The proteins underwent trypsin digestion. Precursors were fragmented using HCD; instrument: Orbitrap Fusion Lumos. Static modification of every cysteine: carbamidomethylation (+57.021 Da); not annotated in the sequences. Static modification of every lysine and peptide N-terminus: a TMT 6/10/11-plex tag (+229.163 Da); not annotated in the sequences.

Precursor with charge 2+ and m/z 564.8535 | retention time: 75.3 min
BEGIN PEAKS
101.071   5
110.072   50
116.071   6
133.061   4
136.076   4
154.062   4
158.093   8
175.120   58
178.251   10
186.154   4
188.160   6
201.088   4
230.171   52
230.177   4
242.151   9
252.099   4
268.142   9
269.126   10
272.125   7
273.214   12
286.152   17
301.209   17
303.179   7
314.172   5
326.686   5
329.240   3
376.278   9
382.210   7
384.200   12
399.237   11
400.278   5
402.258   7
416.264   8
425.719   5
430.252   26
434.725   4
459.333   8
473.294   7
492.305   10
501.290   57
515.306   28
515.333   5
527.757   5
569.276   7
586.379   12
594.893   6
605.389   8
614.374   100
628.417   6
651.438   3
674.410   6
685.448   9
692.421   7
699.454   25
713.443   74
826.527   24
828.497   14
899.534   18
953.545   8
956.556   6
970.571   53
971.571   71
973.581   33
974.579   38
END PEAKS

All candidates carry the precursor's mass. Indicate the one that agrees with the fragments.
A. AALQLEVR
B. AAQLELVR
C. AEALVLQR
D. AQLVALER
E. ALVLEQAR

Answer: C (AEALVLQR). How many b and y ions does each candidate match? 3 for A, 3 for B, 13 for C, 3 for D and 3 for E.

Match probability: 99%
Peak labels: 101.071 imm. Q, 158.093 y1-NH3, 175.120 y1, 201.088 EA internal, 230.171 tag ion, 242.151 LQ internal, 273.214 a1, 286.152 y2-NH3, 301.209 b1, 303.179 y2, 314.172 EAL internal, 399.237 y3-NH3, 402.258 a2, 416.264 y3, 430.252 b2, 473.294 a3, 501.290 b3, 515.333 y4, 586.379 a4, 614.374 b4, 628.417 y5, 685.448 a5, 699.454 y6, 713.443 b5, 826.527 b6, 828.497 y7